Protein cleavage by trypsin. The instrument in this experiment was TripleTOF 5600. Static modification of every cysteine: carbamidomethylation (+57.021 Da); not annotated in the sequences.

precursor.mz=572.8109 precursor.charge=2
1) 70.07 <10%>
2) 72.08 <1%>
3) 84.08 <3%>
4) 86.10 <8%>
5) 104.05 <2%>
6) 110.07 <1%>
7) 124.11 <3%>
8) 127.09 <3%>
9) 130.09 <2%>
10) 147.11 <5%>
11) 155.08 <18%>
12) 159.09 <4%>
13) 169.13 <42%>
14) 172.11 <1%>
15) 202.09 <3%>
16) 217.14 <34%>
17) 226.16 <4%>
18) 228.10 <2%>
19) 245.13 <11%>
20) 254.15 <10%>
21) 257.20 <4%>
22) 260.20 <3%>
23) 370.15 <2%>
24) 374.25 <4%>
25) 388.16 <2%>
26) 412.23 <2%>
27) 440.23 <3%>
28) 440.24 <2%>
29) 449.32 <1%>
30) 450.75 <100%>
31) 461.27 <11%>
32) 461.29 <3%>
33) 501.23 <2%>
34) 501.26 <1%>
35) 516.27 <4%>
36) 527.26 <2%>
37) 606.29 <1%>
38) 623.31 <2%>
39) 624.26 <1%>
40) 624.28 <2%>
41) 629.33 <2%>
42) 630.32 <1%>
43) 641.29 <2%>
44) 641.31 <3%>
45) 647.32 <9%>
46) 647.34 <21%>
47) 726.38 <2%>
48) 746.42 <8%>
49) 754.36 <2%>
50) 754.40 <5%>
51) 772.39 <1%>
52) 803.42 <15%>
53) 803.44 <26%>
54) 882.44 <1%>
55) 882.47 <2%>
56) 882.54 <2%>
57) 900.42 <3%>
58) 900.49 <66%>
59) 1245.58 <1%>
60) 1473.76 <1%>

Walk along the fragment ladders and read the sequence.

Taking the precursor at m/z 572.8109 with its charge of 2+, we get a neutral mass of 1143.607 Da.

Series: y; read from: C-terminus; start: water plus a proton (19.018):
y1 147.11: +128.09 = K
y2 260.20: +113.09 = L/I
y3 374.25: +114.05 = N
y4 461.27: +87.02 = S
y5 647.34: +186.07 = W
y6 746.42: +99.08 = V
y7 803.44: +57.02 = G
y8 900.49: +97.05 = P
The gap from the last y ion to the whole peptide (MH+) is 244.12, which corresponds to a gap that fits F + P, or L/I + M (order open)

Combined: [244.12]PGVWSNLK. These steps give only the mass of each gap. Mass does not tell L from I, so L stands for either.

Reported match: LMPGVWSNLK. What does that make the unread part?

The gap of 244.12 is LM, calculated 244.125.
Whole peptide: calculated 1143.611 Da, measured 1143.607.

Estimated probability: 99%
Peak identities:
70.07 imm. P
72.08 imm. V
84.08 imm. K-NH3
86.10 imm. L/I
104.05 imm. M
127.09 PG-CO internal
130.09 y_1-NH3
147.11 y_1
155.08 PG internal
159.09 imm. W
217.14 a_2
245.13 b_2
254.15 PGV internal
260.20 y_2
374.25 y_3
388.16 WSN internal
440.23 PGVW internal
450.75 y_8²⁺
461.27 y_4
516.27 y_9²⁺
527.26 PGVWS internal
629.33 y_5-H2O
630.32 y_5-NH3
647.34 y_5
746.42 y_6
803.44 y_7
882.47 y_8-H2O
900.49 y_8